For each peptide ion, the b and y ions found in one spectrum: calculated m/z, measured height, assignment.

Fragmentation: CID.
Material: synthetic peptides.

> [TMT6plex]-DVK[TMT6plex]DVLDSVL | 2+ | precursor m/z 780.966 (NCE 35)
* 345.197 -> 30 "b(1)"
* 508.313 -> 60 "b(5)(2+)"
* 564.855 -> 100 "b(6)(2+)"
* 622.369 -> 999 "b(7)(2+)"
* 665.885 -> 370 "b(8)(2+)"
* 715.419 -> 250 "b(9)(2+)"
* 916.550 -> 30 "b(4)"
* 1015.619 -> 10 "b(5)"
* 1117.667 -> 10 "y(8)"
* 1128.703 -> 10 "b(6)"
* 1216.735 -> 20 "y(9)"

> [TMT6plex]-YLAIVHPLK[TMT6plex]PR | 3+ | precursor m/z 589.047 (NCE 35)
* 175.119 -> 20 "y(1)"
* 272.172 -> 60 "y(2)"
* 315.218 -> 30 "y(3)(2+)"
* 371.760 -> 10 "y(4)(2+)"
* 393.234 -> 100 "b(1)"
* 420.287 -> 589 "y(5)(2+)"
* 463.787 -> 200 "b(6)(2+)"
* 488.816 -> 270 "y(6)(2+)"
* 506.318 -> 100 "b(2)"
* 512.313 -> 50 "b(7)(2+)"
* 538.351 -> 140 "y(7)(2+)"
* 568.855 -> 420 "b(8)(2+)"
* 577.355 -> 390 "b(3)"
* 594.893 -> 30 "y(8)(2+)"
* 629.430 -> 70 "y(3)"
* 630.411 -> 120 "y(9)(2+)"
* 686.953 -> 130 "y(10)(2+)"
* 690.439 -> 460 "b(4)"
* 742.514 -> 80 "y(4)"
* 747.484 -> 140 "b(9)(2+)"
* 789.507 -> 869 "b(5)"
* 796.010 -> 90 "b(10)(2+)"
* 839.566 -> 999 "y(5)"
* 926.566 -> 140 "b(6)"
* 976.625 -> 130 "y(6)"
* 1075.694 -> 40 "y(7)"

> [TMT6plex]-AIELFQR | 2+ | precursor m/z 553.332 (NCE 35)
* 175.119 -> 200 "y(1)"
* 301.207 -> 280 "b(1)"
* 303.178 -> 50 "y(2)"
* 414.291 -> 240 "b(2)"
* 450.246 -> 70 "y(3)"
* 543.334 -> 889 "b(3)"
* 563.330 -> 739 "y(4)"
* 656.418 -> 999 "b(4)"
* 692.373 -> 220 "y(5)"
* 803.486 -> 639 "b(5)"
* 805.457 -> 360 "y(6)"
* 931.545 -> 420 "b(6)"

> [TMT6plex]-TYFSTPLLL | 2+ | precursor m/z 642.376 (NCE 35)
* 245.186 -> 118 "y(2)"
* 455.323 -> 881 "y(4)"
* 494.281 -> 118 "b(2)"
* 728.382 -> 59 "b(4)"
* 829.429 -> 999 "b(5)"
* 1039.566 -> 587 "b(7)"

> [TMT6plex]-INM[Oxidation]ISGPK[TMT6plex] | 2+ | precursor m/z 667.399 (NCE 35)
* 343.254 -> 555 "b(1)"
* 376.276 -> 333 "y(1)"
* 457.297 -> 444 "b(2)"
* 473.328 -> 444 "y(2)"
* 530.350 -> 777 "y(3)"
* 604.333 -> 222 "b(3)"
* 617.382 -> 999 "y(4)"
* 717.417 -> 333 "b(4)"
* 730.466 -> 333 "y(5)"
* 804.449 -> 333 "b(5)"
* 861.470 -> 222 "b(6)"
* 991.544 -> 444 "y(7)"

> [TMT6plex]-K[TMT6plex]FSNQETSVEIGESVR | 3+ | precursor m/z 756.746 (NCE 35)
* 274.187 -> 30 "y(2)"
* 294.218 -> 60 "b(1)(2+)"
* 361.219 -> 240 "y(3)"
* 367.752 -> 70 "b(2)(2+)"
* 411.268 -> 100 "b(3)(2+)"
* 444.743 -> 20 "y(8)(2+)"
* 468.289 -> 310 "b(4)(2+)"
* 488.259 -> 10 "y(9)(2+)"
* 490.262 -> 60 "y(4)"
* 532.319 -> 400 "b(5)(2+)"
* 547.283 -> 390 "y(5)"
* 587.428 -> 120 "b(1)"
* 596.840 -> 949 "b(6)(2+)"
* 647.364 -> 579 "b(7)(2+)"
* 660.367 -> 579 "y(6)"
* 667.333 -> 20 "y(12)(2+)"
* 690.880 -> 629 "b(8)(2+)"
* 724.355 -> 579 "y(13)(2+)"
* 740.414 -> 310 "b(9)(2+)"
* 789.410 -> 509 "y(7)"
* 804.935 -> 999 "b(10)(2+)"
* 821.529 -> 70 "b(3)"
* 841.405 -> 10 "y(15)(2+)"
* 861.477 -> 380 "b(11)(2+)"
* 888.479 -> 270 "y(8)"
* 889.988 -> 260 "b(12)(2+)"
* 935.571 -> 100 "b(4)"
* 954.509 -> 380 "b(13)(2+)"
* 975.511 -> 460 "y(9)"
* 998.025 -> 150 "b(14)(2+)"
* 1047.560 -> 180 "b(15)(2+)"
* 1063.630 -> 40 "b(5)"
* 1076.558 -> 569 "y(10)"
* 1192.673 -> 50 "b(6)"
* 1205.601 -> 230 "y(11)"
* 1293.720 -> 30 "b(7)"
* 1333.659 -> 50 "y(12)"
* 1380.752 -> 20 "b(8)"
* 1447.702 -> 40 "y(13)"
* 1479.821 -> 20 "b(9)"
* 1534.734 -> 30 "y(14)"
* 1608.863 -> 20 "b(10)"
* 1681.803 -> 40 "y(15)"